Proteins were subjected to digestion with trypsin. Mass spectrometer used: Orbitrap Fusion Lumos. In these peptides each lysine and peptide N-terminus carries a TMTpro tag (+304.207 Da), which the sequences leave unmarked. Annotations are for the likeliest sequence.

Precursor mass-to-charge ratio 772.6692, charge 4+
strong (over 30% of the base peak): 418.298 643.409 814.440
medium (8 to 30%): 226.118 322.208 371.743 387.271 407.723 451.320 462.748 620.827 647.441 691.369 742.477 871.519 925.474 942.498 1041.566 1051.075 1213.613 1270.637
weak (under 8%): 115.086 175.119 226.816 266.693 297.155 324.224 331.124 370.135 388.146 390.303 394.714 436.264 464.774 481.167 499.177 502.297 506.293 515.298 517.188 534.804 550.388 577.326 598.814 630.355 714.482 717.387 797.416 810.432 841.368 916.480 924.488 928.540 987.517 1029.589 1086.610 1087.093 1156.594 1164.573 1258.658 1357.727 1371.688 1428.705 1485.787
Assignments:
- 451.320: y1 +K
- 550.388: y2 +V
- 647.441: y3 +P
- 324.224: y3 2+
- 810.432: y12 2+
- 1051.075: y17 2+
- 577.326: b3 +NTG
- 691.369: b4 +N
- 916.480: b6 +PQ
- 987.517: b7 +A
- 1164.573: b20 2+
- 502.297: b2-H2O
Potential peptides:
  NTGNPQAPGTLIGASRDEDELPVK | 90%
Modified residues: only the fixed ones | Molecular formula: C120[13C]14H221N33[15N]4O45 | Calculated monoisotopic mass: 3086.6493 Da | Precursor mass error: -0.5 ppm | Intensity explained: 15% | Backbone bonds with an ion: 9 of 23 | Precursor neutral mass: 3086.648 Da | Order not shown by the fragments: N1-G3, P5-Q6, P8-I12, G13-E20